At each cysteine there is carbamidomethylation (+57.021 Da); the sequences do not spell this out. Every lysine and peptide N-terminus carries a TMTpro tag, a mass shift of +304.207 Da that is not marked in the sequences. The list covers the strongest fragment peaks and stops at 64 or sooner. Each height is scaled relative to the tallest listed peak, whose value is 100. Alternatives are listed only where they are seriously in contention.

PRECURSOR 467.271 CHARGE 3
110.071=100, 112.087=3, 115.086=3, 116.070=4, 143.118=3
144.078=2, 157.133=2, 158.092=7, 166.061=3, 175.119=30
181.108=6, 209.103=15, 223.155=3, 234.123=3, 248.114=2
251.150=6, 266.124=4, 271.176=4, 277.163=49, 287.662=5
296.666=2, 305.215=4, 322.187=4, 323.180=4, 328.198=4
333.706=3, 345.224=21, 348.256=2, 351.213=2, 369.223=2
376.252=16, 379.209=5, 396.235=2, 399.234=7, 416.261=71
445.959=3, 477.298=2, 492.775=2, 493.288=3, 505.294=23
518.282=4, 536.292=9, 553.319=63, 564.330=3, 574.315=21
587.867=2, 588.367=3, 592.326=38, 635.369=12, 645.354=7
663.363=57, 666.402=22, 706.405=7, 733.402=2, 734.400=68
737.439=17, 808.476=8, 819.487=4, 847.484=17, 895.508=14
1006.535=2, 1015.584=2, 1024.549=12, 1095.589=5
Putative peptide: AESAALHAGLR
Est. probability: 99%
Mods: only the fixed ones
Chemical formula: C54[13C]7H103N17[15N]2O18
Bonds covered: 9 of 10
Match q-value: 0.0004
From protein: Transforming acidic coiled-coil-containing protein 1 (TACC1, O75410)
Taxon: Homo sapiens
Precursor neutral mass: 1398.791 Da
Residues whose order the peaks leave open: G9-L10
Fragment assignments: y1 (175.119); y3 (345.224); y4 (416.261); y5 (553.319); y5++ (277.163); y6 (666.402); y6++ (333.706); y7 (737.439); y7++ (369.223); y8 (808.476); y9 (895.508); y10 (1024.549); b1 (376.252); b2 (505.294); b3 (592.326); b4 (663.363); b5 (734.400); b6 (847.484); b7++ (492.775); y1-NH3 (158.092); y2-NH3 (271.176); y3-NH3 (328.198); y4-NH3 (399.234); y5-NH3 (536.292); y10-H2O (1006.535); b3-H2O (574.315); b4-H2O (645.354); a1 (348.256); a2 (477.298); a3 (564.330); a4 (635.369); a5 (706.405); a6 (819.487); int. HA-CO (181.108); int. HA (209.103); int. LH-CO (223.155); int. LH (251.150); int. HAG (266.124); int. ALH (322.187); int. LHAG (379.209); imm. H (110.071); imm. R-NH3 (112.087); whole tag (305.215)

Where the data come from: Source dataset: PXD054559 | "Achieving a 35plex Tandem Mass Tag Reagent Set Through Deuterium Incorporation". Origin (species): Homo sapiens. Recorded for this sample: material: cells. The proteins underwent trypsin digestion. MS/MS fragmentation: HCD.